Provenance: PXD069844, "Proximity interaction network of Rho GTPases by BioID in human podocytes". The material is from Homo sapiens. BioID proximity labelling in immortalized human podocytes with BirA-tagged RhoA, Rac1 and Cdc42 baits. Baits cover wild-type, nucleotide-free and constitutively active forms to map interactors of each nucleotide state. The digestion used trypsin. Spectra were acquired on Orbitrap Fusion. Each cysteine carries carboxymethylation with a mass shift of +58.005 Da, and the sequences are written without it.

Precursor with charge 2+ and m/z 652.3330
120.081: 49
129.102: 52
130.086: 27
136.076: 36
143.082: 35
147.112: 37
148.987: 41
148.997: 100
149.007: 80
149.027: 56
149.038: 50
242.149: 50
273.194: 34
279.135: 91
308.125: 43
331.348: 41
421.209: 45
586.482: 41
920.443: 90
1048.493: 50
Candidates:
  AALQEELQLCK (confidence 99%)
Calculated mass: 1302.6490 Da | Precursor error: +1.9 ppm | Cleavages seen: 6 of 10 | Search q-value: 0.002 | Source protein: Fatty acid synthase (FASN, P49327) | Position in protein: 1132-1142 | Taxon: Homo sapiens | Measured neutral mass: 1302.651 Da
Marked peaks: y1-H2O 129.10; y1-NH3 130.09; b2 143.08; y1 147.11; y2 308.13; y3 421.21; y7 920.44; y8 1048.49